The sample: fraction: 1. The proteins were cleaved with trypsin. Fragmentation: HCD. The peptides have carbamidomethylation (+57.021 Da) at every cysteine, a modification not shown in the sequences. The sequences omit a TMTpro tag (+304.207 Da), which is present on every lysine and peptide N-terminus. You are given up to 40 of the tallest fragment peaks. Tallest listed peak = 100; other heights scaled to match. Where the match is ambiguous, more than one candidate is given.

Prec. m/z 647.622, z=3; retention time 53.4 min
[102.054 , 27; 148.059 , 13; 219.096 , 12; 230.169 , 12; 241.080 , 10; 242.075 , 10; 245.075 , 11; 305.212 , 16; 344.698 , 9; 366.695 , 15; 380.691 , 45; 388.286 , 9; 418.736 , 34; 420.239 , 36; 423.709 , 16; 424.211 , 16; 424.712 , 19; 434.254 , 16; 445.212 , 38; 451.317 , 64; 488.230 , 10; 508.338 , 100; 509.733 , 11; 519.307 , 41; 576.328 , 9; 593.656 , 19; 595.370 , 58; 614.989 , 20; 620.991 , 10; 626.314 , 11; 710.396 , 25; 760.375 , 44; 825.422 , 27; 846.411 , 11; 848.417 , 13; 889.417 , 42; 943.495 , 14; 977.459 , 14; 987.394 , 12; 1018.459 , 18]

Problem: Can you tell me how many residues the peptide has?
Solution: It contains 12 residues.

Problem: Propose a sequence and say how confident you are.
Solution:
- DVGS(ph)DEEDDSGK (secure, 99%)

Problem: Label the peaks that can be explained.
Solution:
102.054 → imm(E)
245.075 → DE internal
305.212 → cleaved tag
420.239 → b1
451.317 → y1
508.338 → y2
519.307 → b2
576.328 → b3
595.370 → y3
710.396 → y4
760.375 → b5-H3PO4
825.422 → y5
889.417 → b6-H3PO4
987.394 → b6
1018.459 → b7-H3PO4

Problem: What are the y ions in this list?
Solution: y1, y2, y3, y4 and y5.

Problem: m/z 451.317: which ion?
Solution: Ion y1 is the peak at m/z 451.317: the last residue (K), charge 1+.